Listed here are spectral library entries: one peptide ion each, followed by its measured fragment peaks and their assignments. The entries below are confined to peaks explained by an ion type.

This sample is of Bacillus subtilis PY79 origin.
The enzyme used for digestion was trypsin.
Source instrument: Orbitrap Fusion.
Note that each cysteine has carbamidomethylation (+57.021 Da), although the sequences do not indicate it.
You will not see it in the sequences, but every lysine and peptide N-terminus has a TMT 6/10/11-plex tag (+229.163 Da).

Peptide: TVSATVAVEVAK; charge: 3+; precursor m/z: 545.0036
<peaks>
(102.055; 4) = immonium E
(143.118; 8) = VA-CO internal
(171.113; 7) = VA internal
(183.113; 4) = TV-H2O internal
(201.124; 9) = TV internal
(229.119; 7) = VE internal
(230.171; 53) = intact tag
(331.218; 6) = b1
(376.277; 78) = y1
(430.288; 13) = b2
(447.314; 94) = y2
(517.319; 11) = b3
(570.350; 4) = b4-H2O
(588.357; 24) = b4
(657.416; 10) = y4-H2O
(661.413; 5) = a5
(671.395; 97) = b5-H2O
(675.426; 45) = y4
(689.405; 100) = b5
(760.477; 6) = a6
(770.464; 63) = b6-H2O
(774.494; 14) = y5
(788.474; 54) = b6
(845.524; 5) = y6
(859.511; 97) = b7
(958.580; 8) = b8
(1087.620; 8) = b9
</peaks>
Reliability: 99%